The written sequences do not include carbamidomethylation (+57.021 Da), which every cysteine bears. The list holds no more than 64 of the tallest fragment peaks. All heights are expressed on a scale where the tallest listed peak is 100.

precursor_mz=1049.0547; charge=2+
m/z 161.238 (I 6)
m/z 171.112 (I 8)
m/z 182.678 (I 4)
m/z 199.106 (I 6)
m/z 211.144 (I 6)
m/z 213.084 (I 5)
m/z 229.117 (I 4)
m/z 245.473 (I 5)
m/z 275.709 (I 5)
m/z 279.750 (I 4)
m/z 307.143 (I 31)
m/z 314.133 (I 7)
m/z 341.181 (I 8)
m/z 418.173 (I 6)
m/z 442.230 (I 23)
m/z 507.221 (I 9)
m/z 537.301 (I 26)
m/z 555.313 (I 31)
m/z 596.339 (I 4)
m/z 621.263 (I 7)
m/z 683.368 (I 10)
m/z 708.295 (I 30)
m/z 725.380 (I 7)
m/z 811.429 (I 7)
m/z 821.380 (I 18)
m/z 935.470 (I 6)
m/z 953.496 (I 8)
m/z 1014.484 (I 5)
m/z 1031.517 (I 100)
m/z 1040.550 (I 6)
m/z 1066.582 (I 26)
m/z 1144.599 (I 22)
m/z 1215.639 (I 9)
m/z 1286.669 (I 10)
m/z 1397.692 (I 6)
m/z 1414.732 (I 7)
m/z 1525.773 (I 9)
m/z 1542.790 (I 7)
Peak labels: 171.112: a2 | 199.106: b2 | 211.144: int. LP | 213.084: int. PD | 307.143: y2 | 314.133: b3 | 341.181: int. PDK | 418.173: y3-H2O | 442.230: b4 | 507.221: y4 | 537.301: b5-H2O | 555.313: b5 | 596.339: int. PLLSNA | 621.263: y5 | 683.368: b6 | 708.295: y6 | 811.429: b7 | 821.380: y7 | 953.496: b9 | 1014.484: y9-NH3 | 1031.517: y9 | 1066.582: b10 | 1144.599: y10 | 1215.639: y11 | 1286.669: y12 | 1397.692: y13-NH3 | 1414.732: y13 | 1525.773: y14-NH3 | 1542.790: y14
Putative IDs:
* TPDKLQQAALPLLSNAECK	almost certain
PTMs: only the fixed ones; Elemental formula: C90H153N25O30S; Matched intensity: 91%; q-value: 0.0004; Residues the ladder does not order: T1-P2, P11-L12, A16-E17, C18-K19

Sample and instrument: Recorded for this sample: organism: human gut metagenome; material: feces. Protease for the digest: trypsin. The mass spectrometer was Q Exactive HF.